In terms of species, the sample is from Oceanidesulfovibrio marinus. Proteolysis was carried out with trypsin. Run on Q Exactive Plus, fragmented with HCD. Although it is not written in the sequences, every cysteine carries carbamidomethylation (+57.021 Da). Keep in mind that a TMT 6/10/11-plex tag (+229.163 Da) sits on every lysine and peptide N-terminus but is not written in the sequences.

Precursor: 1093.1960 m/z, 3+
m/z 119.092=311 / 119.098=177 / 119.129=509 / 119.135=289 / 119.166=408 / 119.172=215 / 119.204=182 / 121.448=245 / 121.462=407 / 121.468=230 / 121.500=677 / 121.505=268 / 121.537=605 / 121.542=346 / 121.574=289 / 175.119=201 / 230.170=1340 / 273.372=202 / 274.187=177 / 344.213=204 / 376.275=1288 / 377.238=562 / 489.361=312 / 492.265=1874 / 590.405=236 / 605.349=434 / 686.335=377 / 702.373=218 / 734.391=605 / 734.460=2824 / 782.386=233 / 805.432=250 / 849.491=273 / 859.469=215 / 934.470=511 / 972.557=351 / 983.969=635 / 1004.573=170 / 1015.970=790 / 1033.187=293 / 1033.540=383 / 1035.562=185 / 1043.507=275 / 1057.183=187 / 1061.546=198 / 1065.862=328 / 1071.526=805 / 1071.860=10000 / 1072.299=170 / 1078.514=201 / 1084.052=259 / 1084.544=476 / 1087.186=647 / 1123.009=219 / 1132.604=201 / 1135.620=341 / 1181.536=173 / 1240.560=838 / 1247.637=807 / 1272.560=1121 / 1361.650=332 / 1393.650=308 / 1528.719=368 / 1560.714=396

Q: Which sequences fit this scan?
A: FDIEAEVVDRCPTSCM[Oxidation]SWDGSTLK
Certainty: 99%

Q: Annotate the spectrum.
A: 230.17 (whole tag) | 376.28 (y1) | 377.24 (b1) | 489.36 (y2) | 492.27 (b2) | 590.41 (y3) | 605.35 (b3) | 702.37 (b10^2) | 734.39 (b4) | 734.46 (y5) | 782.39 (b11^2) | 805.43 (b5) | 849.49 (y6) | 934.47 (b6) | 983.97 (y15-64^2) | 1015.97 (y15^2) | 1033.54 (b7) | 1035.56 (y7) | 1071.86 (parent-64^3) | 1087.19 (parent-18^3) | 1123.01 (y17^2) | 1132.60 (b8) | 1247.64 (b9) | 1272.56 (b19^2) | 1361.65 (y22-64^2) | 1393.65 (y22^2)

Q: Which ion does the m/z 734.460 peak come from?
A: At m/z 734.460: y5, corresponding to the last 5 residues (GSTLK), charge 1+.

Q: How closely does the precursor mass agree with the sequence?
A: Compared with the calculated m/z (1093.1908), the error amounts to +4.7 ppm.

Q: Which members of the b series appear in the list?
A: b1, b2, b3, b4, b5, b6, b7, b8, b9, b10, b11 and b19.

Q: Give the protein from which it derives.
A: Dissimilatory-type sulfite reductase subunit alpha (dsrA, A0A6P1ZMT0), residues 274 to 297.